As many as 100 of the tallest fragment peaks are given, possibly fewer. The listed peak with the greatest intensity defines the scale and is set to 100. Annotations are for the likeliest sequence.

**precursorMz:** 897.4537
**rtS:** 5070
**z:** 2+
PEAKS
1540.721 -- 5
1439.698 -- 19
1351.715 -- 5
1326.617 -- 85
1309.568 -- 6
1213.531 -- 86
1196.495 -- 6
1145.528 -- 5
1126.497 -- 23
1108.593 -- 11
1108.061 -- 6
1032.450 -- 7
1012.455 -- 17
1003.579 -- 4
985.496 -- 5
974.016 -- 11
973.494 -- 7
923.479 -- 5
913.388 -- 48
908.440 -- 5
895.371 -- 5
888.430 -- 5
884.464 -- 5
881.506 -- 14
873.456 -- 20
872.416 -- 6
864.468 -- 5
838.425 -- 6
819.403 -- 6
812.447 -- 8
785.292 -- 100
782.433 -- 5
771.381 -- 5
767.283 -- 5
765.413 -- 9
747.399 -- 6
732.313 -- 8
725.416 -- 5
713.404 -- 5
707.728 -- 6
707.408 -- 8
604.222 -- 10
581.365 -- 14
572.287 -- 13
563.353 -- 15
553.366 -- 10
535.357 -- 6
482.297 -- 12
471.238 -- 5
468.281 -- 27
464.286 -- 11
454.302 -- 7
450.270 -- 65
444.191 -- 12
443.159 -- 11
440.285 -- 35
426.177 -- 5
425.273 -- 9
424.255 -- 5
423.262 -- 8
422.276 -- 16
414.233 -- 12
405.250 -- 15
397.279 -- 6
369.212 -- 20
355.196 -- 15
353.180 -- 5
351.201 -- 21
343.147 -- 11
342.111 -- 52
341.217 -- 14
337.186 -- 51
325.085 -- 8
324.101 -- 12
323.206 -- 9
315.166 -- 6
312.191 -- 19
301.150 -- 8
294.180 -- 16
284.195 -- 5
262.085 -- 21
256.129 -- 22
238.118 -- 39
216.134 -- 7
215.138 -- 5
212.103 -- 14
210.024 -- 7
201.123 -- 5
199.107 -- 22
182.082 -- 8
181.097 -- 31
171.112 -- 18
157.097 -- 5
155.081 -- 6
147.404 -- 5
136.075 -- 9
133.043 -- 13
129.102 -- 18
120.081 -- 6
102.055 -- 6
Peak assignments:
a2	129.102
immonium C(cam)	133.043
immonium Y	136.075
internal GP	155.081
b2	157.097
internal PT-CO	171.112
internal PT-H2O	181.097
y1	182.082
internal PT	199.107
internal IS	201.123
internal PN	212.103
internal TI	215.138
internal GPT-H2O	238.118
internal GPT	256.129
internal TC[Carbamidomethyl]	262.085
internal PTI-H2O	294.180
internal SNV	301.150
internal PTI	312.191
internal ISN	315.166
y2-H2O	324.101
b4-H2O	337.186
y2	342.111
b4	355.196
internal GPTI	369.212
internal ISNV	414.233
internal PTII	425.273
a5	440.285
y3	443.159
internal PNMT	444.191
b5-H2O	450.270
b5	468.281
internal KPNM	471.238
a6	553.366
b6-H2O	563.353
b6	581.365
internal PNMTC[Carbamidomethyl]	604.222
b8-NH3	765.413
y6-H2O	767.283
b8	782.433
y6	785.292
y14++	819.403
b9	881.506
y7-H2O	895.371
y7	913.388
y8	1012.455
y9	1126.497
y10-NH3	1196.495
y10	1213.531
y11	1326.617
y12	1439.698
Match: VGPTIISNVKPNMTC[Carbamidomethyl]Y [high, 90%]
Modifications: carbamidomethylation on C15; Chemical formula: C78H128N20O24S2; Matched intensity: 74%; Backbone bonds with an ion: 11 of 15; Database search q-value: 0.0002; Source protein: Methylmalonate-semialdehyde/malonate-semialdehyde dehydrogenase [acylating], mitochondrial (ALDH6A1, Q02252); Residues: 399-414; Protein's organism: Homo sapiens; Measured neutral mass: 1792.893 Da; Order not shown by the fragments: V1-G2, P3-T4, P11-M13

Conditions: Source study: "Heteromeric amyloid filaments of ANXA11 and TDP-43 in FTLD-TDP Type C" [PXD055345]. organism=Homo sapiens. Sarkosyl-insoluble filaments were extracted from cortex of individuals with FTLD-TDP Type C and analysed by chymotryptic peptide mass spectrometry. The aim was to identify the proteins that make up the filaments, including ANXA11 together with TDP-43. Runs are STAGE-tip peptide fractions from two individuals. Sample details: material: prefrontal cortex, sarkosyl-insoluble filament extract; clinical group: FTLD-TDP type C; extract: sarkosyl-insoluble, chymotrypsin digest; fraction: 2. The protein sample was treated with chymotrypsin for digestion. Acquisition: HCD on Q Exactive Plus.